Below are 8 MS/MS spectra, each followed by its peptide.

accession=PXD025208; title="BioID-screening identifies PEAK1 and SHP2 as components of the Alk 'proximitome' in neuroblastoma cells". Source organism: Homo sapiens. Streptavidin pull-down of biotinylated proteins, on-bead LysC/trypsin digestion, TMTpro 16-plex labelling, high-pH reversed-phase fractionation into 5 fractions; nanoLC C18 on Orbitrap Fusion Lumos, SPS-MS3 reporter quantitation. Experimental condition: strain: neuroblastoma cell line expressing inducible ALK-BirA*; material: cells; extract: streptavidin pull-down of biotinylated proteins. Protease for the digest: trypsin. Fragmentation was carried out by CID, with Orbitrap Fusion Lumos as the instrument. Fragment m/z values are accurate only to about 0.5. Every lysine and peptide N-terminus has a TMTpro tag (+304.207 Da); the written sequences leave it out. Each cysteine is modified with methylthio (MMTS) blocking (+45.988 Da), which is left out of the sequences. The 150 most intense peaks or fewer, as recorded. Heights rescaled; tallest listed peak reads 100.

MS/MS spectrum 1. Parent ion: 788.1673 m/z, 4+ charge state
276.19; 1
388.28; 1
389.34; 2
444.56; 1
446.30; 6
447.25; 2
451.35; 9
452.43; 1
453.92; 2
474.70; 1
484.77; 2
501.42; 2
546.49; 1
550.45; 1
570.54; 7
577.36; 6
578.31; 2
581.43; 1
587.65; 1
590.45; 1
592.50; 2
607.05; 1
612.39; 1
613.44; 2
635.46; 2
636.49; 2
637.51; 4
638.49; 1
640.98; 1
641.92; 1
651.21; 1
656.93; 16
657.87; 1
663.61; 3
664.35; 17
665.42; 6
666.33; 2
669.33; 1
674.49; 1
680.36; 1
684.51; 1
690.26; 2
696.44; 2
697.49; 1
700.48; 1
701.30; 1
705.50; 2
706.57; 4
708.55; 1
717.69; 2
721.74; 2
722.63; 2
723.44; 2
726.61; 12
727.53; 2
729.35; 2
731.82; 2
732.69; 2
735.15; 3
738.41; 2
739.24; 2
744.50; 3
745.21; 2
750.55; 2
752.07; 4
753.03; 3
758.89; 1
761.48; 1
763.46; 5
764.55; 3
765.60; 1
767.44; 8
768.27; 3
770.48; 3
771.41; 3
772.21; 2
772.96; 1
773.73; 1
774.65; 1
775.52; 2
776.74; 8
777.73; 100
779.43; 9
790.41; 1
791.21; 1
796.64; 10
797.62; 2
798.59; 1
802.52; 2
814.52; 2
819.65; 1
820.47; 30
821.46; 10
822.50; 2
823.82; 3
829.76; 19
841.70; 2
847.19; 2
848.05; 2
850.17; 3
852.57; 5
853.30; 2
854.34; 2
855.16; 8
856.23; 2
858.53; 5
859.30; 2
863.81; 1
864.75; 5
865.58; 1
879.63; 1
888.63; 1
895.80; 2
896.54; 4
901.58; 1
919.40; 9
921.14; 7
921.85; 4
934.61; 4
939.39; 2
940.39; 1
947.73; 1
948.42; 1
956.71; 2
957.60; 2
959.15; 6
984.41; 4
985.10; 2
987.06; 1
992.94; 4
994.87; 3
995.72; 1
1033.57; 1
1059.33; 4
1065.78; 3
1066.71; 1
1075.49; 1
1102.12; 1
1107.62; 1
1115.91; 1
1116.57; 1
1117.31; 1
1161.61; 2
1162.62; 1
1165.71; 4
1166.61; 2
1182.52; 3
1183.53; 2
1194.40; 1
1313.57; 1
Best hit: SSIINSLKQEQMCNVGVSMGLTR - 0.99
Molecular formula: C119[13C]14H231N33[15N]4O41S4
Bonds covered: 10 of 22
Source protein: Guanine nucleotide-binding protein-like 3 (GNL3, Q9BVP2)
Position in protein: 268-290
Species: Homo sapiens
Measured neutral mass: 3148.640 Da
Matched peaks: 446.30: y4; 447.25: y4 iso1; 451.35: a2; 577.36: y5; 578.31: y5 iso1; 592.50: b3; 664.35: y6; 665.42: y6 iso1; 726.61: b8 2+; 763.46: y7; 764.55: y7 iso1; 777.73: y18 3+; 820.47: y8; 821.46: y8 iso1; 855.16: b10 2+; 919.40: y9 or b11 2+; 1165.71: b15 2+; 1182.52: y11; 1183.53: y11 iso1

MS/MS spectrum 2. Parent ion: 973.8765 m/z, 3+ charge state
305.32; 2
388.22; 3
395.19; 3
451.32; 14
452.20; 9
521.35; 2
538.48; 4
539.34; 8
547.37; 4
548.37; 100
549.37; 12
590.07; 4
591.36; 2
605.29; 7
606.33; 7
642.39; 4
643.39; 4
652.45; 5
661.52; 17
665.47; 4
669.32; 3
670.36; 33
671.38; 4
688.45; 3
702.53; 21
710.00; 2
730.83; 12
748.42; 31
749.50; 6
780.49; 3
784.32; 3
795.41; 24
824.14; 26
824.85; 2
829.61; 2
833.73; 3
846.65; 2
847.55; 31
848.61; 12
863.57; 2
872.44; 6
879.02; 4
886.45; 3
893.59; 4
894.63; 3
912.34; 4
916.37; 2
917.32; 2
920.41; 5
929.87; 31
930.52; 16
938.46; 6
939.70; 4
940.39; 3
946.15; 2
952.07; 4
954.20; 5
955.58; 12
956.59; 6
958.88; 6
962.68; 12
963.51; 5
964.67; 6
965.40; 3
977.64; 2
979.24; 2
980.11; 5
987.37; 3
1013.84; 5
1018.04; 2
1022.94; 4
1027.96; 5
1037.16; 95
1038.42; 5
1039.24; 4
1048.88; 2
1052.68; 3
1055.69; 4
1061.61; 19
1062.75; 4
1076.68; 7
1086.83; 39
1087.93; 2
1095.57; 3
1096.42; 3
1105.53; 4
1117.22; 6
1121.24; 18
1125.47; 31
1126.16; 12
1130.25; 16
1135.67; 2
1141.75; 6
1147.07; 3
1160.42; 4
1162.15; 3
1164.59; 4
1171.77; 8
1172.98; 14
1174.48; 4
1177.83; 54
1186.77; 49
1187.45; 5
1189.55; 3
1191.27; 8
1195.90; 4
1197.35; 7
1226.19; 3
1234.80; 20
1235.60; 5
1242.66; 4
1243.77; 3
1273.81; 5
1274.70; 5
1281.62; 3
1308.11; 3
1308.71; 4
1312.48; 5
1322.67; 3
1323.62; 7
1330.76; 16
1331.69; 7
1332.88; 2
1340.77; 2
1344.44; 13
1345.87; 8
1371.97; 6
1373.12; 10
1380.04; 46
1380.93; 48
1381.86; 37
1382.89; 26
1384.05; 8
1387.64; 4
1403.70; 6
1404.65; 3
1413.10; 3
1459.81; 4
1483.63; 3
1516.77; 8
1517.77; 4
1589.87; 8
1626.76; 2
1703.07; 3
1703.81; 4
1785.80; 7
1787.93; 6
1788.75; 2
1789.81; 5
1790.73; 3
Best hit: FSMPGFKGEGPDVDVSLPK - 0.99
Molecular formula: C115[13C]21H214N24[15N]6O37S
Bonds covered: 15 of 18
Source protein: Neuroblast differentiation-associated protein AHNAK (AHNAK, Q09666)
Position in protein: 4788-4806
Species: Homo sapiens
Measured neutral mass: 2918.608 Da
Matched peaks: 451.32: y1; 521.35: b2-H2O; 539.34: b2; 548.37: y2; 549.37: y2 iso1; 642.39: a3; 661.52: y3; 670.36: b3; 671.38: b3 iso1; 702.53: b7 2+; 730.83: b8 2+ or y11 2+; 748.42: y4; 749.50: y4 iso1; 795.41: b9 2+; 824.14: b10 2+; 847.55: y5; 848.61: y5 iso1; 872.44: b11 2+; 929.87: b12 2+; 962.68: y6; 963.51: y6 iso1; 1037.16: b14 2+; 1061.61: y7; 1062.75: y7 iso1; 1086.83: b15 2+; 1121.24: b16-H2O 2+; 1125.47: y16 2+; 1130.25: b16 2+; 1177.83: b17-H2O 2+; 1186.77: b17 2+; 1191.27: y17 2+; 1234.80: y18 2+; 1273.81: y9; 1274.70: y9 iso1; 1330.76: y10; 1331.69: y10 iso1; 1403.70: b7; 1404.65: b7 iso1; 1459.81: y11; 1516.77: y12; 1517.77: y12 iso1; 1589.87: b9

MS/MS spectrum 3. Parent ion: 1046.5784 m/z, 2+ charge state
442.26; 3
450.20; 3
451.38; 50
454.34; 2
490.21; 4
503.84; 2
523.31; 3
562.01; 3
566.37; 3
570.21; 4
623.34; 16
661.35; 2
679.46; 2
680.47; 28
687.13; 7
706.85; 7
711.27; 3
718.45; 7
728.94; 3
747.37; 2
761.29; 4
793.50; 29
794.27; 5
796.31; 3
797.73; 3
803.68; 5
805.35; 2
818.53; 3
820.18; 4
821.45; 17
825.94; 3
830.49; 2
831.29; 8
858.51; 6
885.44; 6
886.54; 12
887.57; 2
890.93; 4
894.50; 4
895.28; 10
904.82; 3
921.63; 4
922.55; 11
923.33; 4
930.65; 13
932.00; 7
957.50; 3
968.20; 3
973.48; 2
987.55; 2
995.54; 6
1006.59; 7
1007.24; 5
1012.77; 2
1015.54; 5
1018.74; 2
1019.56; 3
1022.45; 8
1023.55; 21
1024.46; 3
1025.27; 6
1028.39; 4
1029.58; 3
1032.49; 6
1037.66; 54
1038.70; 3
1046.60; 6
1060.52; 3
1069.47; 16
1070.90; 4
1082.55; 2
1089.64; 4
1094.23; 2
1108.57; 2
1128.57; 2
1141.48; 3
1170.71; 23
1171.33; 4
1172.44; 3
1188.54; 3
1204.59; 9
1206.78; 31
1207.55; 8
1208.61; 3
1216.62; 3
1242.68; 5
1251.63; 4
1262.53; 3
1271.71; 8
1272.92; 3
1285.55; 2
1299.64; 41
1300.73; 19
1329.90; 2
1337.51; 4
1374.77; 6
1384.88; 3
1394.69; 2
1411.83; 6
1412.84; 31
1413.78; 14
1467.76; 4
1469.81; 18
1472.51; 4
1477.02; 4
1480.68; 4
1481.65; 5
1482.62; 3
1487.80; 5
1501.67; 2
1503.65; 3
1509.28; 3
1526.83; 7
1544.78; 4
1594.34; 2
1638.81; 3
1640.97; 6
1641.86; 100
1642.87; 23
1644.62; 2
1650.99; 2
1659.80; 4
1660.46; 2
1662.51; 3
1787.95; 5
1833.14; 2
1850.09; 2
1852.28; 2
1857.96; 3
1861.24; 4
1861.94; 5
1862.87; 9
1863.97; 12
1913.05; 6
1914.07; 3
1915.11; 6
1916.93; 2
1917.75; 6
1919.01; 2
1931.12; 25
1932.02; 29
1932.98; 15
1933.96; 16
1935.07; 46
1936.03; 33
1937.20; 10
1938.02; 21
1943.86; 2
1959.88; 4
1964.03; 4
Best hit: CKHFELGGDK - 0.99
Molecular formula: C74[13C]21H153N17[15N]6O24S2
Bonds covered: 9 of 9
Measured neutral mass: 2091.142 Da
Matched peaks: 451.38: y1; 454.34: b1; 566.37: y2; 623.34: y3; 680.47: y4; 793.50: y5; 821.45: b9 2+; 858.51: a2; 886.54: b2; 887.57: b2 iso1; 922.55: y6; 995.54: a3; 1006.59: b3-NH3; 1023.55: b3; 1024.46: b3 iso1; 1037.66: prec-H2O 2+; 1069.47: y7; 1170.71: b4; 1206.78: y8; 1271.71: a5; 1299.64: b5; 1300.73: b5 iso1; 1394.69: b6-H2O; 1412.84: b6; 1413.78: b6 iso1; 1469.81: b7; 1526.83: b8; 1641.86: b9; 1642.87: b9 iso1

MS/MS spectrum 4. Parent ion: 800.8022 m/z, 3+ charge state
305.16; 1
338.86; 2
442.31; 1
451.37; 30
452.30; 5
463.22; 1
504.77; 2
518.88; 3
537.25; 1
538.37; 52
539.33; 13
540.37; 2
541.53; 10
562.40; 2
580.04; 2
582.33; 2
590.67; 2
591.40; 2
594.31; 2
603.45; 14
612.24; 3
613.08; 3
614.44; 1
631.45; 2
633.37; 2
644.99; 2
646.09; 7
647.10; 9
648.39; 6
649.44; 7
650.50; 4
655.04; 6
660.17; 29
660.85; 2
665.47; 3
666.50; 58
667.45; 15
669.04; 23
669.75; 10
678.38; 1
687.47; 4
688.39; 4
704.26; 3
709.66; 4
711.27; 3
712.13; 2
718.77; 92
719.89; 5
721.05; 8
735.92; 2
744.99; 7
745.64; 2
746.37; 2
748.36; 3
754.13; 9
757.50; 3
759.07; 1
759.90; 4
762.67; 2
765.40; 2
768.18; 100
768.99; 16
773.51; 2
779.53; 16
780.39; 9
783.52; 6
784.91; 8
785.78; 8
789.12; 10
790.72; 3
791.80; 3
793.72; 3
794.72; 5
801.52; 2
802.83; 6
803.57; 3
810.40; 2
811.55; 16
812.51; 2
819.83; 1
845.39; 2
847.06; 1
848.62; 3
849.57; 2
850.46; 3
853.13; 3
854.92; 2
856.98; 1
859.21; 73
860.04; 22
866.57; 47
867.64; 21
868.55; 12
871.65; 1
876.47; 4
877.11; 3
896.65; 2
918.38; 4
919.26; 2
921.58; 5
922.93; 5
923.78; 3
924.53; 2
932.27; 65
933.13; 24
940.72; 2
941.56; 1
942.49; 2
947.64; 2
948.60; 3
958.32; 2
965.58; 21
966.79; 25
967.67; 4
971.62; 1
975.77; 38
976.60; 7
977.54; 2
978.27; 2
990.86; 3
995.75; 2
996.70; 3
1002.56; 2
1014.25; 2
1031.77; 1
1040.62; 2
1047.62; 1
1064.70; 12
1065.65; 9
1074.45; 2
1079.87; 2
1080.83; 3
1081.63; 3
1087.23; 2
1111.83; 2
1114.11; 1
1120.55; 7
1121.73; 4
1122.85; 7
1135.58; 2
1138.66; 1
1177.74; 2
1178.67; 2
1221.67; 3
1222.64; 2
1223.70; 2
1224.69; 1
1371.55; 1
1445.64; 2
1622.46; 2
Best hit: HLQTHSNTIVVSLQSK - 0.99
Molecular formula: C93[13C]14H180N26[15N]4O31
Bonds covered: 9 of 15
Source protein: Syntaxin-5 (STX5, Q13190)
Position in protein: 167-182
Species: Homo sapiens
Measured neutral mass: 2399.385 Da
Matched peaks: 451.37: y1; 452.30: y1 iso1; 538.37: y2; 539.33: y2 iso1; 541.53: b12 3+; 603.45: b8-H2O 2+; 648.39: y3-H2O; 649.44: y3-NH3; 660.17: b9-H2O 2+; 665.47: b3-H2O; 666.50: y3; 667.45: y3 iso1; 669.04: b9 2+; 718.77: b10 2+; 768.18: b11 2+; 779.53: y4; 780.39: y4 iso1; 811.55: b12 2+; 848.62: y5-H2O; 859.21: b13-H2O 2+ or y13 2+; 866.57: y5; 867.64: y5 iso1; 921.58: b5; 932.27: b14 2+; 947.64: y6-H2O; 948.60: y6-NH3; 965.58: y6; 966.79: b15-H2O 2+; 975.77: b15 2+; 1064.70: y7; 1065.65: y7 iso1; 1177.74: y8; 1178.67: y8 iso1; 1223.70: b8; 1224.69: b8 iso1

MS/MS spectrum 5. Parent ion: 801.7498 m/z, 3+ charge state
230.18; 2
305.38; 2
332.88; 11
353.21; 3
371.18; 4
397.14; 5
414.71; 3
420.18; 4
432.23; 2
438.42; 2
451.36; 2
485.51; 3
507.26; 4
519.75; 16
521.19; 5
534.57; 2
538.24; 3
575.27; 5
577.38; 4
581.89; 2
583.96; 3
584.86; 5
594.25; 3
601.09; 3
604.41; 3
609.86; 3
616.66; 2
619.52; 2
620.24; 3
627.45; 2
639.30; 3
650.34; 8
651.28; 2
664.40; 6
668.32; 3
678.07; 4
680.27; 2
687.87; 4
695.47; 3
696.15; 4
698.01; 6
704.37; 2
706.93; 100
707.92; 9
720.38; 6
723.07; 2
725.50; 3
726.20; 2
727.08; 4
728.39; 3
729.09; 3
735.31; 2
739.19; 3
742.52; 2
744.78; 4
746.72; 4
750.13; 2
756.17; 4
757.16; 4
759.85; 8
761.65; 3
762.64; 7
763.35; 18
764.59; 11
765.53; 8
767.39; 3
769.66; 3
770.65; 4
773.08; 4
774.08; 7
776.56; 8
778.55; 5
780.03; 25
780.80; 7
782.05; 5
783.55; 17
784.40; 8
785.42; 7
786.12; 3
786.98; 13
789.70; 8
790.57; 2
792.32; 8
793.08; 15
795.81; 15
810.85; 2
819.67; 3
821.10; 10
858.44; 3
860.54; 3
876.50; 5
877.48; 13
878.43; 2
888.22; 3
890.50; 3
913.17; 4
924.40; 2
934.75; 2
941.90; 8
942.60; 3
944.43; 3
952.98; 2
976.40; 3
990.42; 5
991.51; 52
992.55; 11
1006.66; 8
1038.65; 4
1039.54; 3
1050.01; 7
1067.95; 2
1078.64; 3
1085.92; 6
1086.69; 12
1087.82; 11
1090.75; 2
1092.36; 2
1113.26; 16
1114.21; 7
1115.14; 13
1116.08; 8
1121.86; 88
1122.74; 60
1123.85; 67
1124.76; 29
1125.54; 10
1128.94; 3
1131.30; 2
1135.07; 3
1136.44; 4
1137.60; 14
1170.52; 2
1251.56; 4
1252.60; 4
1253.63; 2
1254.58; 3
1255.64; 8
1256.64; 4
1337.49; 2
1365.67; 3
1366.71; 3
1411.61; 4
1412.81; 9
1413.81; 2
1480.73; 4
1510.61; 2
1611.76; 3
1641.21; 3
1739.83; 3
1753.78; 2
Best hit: SEEIIDGTSEMNEGKR - 0.99
Molecular formula: C87[13C]14H169N23[15N]4O37S
Bonds covered: 9 of 15
Source protein: Sp110 nuclear body protein (SP110, Q9HB58)
Position in protein: 348-363
Species: Homo sapiens
Measured neutral mass: 2402.228 Da
Matched peaks: 332.88: y3 2+; 519.75: y6 2+; 521.19: b2; 650.34: b3; 651.28: b3 iso1; 664.40: y3; 706.93: y10 2+; 763.35: b4; 795.81: prec-H2O 3+; 821.10: y12 2+; 876.50: b5; 877.48: y13 2+; 991.51: b6; 992.55: b6 iso1; 1038.65: y6; 1039.54: y6 iso1; 1115.14: b15 2+; 1254.58: y8; 1365.67: b10; 1366.71: b10 iso1; 1412.81: y10; 1413.81: y10 iso1; 1739.83: b13; 1753.78: y13

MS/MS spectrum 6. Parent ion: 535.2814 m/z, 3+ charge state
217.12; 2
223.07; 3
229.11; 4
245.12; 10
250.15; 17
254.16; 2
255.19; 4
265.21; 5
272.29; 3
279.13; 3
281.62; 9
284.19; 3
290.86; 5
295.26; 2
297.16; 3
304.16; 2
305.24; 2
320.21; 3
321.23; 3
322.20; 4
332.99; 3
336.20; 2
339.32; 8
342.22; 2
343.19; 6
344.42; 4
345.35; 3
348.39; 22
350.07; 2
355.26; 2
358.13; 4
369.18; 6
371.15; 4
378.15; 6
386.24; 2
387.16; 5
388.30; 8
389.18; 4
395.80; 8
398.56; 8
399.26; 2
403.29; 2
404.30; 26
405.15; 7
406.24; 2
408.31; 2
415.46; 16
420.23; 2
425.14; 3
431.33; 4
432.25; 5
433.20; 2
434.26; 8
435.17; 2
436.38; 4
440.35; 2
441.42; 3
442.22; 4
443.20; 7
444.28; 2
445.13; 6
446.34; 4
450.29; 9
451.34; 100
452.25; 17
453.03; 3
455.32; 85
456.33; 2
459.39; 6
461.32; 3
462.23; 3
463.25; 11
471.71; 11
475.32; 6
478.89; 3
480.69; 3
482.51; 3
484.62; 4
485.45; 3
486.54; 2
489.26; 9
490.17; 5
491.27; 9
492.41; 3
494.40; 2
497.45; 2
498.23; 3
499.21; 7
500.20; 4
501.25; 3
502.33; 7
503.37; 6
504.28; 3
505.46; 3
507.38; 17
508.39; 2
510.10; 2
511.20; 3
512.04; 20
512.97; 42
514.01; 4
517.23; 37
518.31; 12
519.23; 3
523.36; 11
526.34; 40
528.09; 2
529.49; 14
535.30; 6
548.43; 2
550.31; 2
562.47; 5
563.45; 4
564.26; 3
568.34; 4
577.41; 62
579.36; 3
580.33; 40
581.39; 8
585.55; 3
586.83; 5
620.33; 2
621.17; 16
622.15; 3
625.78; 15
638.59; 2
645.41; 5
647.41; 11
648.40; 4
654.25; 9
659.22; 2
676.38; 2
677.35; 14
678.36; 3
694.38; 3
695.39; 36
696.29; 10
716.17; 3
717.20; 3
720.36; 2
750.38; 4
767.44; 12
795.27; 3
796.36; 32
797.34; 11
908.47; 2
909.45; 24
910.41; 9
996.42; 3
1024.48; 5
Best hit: VAGDCLDEK - 0.99
Molecular formula: C55[13C]14H116N12[15N]4O22S2
Bonds covered: 7 of 8
Source protein: Leucine-rich repeat-containing protein 59 (LRRC59, Q96AG4)
Position in protein: 127-135
Species: Homo sapiens
Measured neutral mass: 1602.822 Da
Matched peaks: 348.39: y3 2+; 395.80: y4-H2O 2+; 398.56: b5 2+; 404.30: b1; 405.15: b1 iso1; 451.34: y1; 452.25: y1 iso1; 455.32: b6 2+; 475.32: b2; 512.97: b7 2+; 529.49: prec-H2O 3+; 577.41: b8 2+; 580.33: y2; 581.39: y2 iso1; 647.41: b4; 648.40: b4 iso1; 677.35: y3-H2O; 695.39: y3; 696.29: y3 iso1; 796.36: b5; 797.34: b5 iso1; 909.45: b6; 910.41: b6 iso1; 1024.48: b7

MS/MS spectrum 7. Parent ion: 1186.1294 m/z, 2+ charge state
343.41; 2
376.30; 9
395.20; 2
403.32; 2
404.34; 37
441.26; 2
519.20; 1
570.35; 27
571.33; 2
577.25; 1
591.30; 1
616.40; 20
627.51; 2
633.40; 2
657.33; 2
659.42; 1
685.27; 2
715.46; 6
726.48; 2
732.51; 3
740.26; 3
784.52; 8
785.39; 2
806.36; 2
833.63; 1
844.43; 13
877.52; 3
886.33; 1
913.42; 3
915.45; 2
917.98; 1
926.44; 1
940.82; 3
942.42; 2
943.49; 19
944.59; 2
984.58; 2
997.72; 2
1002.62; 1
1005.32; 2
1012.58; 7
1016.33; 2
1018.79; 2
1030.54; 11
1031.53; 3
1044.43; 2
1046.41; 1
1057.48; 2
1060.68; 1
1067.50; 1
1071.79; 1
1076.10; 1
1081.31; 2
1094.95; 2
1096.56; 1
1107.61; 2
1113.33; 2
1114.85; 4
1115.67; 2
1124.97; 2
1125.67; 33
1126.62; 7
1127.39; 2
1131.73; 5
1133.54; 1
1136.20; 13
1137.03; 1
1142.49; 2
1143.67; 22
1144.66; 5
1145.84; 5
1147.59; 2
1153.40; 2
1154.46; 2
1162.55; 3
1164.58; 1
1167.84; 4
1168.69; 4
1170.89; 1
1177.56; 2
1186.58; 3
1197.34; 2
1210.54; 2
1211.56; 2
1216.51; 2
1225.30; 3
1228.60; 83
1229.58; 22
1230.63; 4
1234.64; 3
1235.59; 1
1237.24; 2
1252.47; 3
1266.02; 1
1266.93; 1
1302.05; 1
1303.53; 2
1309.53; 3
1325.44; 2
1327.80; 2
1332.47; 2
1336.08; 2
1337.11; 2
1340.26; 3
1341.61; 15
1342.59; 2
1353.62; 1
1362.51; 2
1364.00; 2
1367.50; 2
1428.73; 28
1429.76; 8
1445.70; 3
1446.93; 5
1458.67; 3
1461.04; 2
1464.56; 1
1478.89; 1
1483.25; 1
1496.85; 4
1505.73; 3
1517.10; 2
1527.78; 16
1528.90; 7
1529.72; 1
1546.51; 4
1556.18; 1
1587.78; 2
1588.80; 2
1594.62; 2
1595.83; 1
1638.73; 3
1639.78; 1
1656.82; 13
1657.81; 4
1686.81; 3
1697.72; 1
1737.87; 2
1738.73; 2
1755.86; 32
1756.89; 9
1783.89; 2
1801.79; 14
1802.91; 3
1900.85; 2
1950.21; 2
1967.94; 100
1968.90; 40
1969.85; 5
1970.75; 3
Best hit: VPDVEVSLPSMEVDVQAPR - 0.99
Molecular formula: C97[13C]7H172N24[15N]2O34S
Bonds covered: 12 of 18
Source protein: Protein AHNAK2 (AHNAK2, Q8IVF2)
Position in protein: 2109-2127
Species: Homo sapiens
Measured neutral mass: 2370.244 Da
Matched peaks: 376.30: a1; 404.34: b1; 570.35: y5; 571.33: y5 iso1; 616.40: b3; 685.27: y6; 715.46: b4; 784.52: y7; 785.39: y7 iso1; 844.43: b5; 913.42: y8; 915.45: a6; 943.49: b6; 944.59: b6 iso1; 984.58: y18 2+; 1012.58: b7-H2O; 1030.54: b7; 1031.53: b7 iso1; 1125.67: b8-H2O; 1143.67: b8; 1144.66: b8 iso1; 1228.60: y11; 1229.58: y11 iso1; 1341.61: y12; 1342.59: y12 iso1; 1428.73: y13; 1429.76: y13 iso1; 1458.67: b11; 1527.78: y14; 1528.90: y14 iso1; 1638.73: y15-H2O; 1656.82: y15; 1657.81: y15 iso1; 1686.81: b13; 1737.87: y16-H2O; 1738.73: y16-H2O iso1; 1755.86: y16; 1756.89: y16 iso1; 1783.89: b14-H2O; 1801.79: b14; 1802.91: b14 iso1; 1900.85: b15; 1967.94: y18; 1968.90: y18 iso1

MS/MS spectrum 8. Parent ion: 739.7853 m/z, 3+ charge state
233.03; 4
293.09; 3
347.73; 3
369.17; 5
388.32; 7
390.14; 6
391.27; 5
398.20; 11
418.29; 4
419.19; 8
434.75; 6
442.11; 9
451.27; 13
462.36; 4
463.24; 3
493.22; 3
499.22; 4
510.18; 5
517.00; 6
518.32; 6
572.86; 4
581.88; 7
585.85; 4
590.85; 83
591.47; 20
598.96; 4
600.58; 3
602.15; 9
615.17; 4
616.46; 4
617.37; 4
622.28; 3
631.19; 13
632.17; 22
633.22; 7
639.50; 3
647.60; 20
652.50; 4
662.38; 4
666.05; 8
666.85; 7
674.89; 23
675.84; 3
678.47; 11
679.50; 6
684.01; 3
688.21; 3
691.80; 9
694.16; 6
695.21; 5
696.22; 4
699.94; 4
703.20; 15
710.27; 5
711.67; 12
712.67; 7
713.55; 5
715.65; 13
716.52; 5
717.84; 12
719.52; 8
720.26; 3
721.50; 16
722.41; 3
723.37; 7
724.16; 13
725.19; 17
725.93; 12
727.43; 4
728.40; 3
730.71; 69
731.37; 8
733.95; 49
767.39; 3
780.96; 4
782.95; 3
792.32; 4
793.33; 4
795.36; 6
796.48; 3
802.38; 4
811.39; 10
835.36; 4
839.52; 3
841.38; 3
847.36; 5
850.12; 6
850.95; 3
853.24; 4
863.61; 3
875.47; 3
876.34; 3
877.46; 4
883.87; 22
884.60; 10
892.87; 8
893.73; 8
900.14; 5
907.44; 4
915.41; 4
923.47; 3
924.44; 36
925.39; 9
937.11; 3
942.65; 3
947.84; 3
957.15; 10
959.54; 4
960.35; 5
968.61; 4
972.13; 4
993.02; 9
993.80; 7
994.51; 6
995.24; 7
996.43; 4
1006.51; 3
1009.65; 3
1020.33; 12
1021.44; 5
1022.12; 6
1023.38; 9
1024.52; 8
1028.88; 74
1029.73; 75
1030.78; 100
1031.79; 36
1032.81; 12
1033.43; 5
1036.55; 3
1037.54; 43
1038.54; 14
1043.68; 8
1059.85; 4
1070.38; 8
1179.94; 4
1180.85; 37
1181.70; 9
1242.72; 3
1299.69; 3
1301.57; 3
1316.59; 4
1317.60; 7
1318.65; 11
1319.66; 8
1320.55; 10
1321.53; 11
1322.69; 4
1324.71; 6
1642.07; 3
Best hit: NVNYEIPSLKK - 0.99
Molecular formula: C83[13C]21H172N18[15N]6O27
Bonds covered: 7 of 10
Source protein: CDK5 regulatory subunit-associated protein 3 (CDK5RAP3, Q96JB5)
Position in protein: 121-131
Species: Homo sapiens
Measured neutral mass: 2216.334 Da
Matched peaks: 398.20: b4 2+; 419.19: b1; 451.27: y1; 518.32: b2; 590.85: y5 2+; 632.17: b3; 633.22: b3 iso1; 647.60: y6 2+; 733.95: prec-H2O 3+; 795.36: b4; 796.48: b4 iso1; 883.87: b10 2+ or y2; 900.14: y10 2+; 924.44: b5; 925.39: b5 iso1; 1037.54: b6; 1038.54: b6 iso1; 1180.85: y5; 1181.70: y5 iso1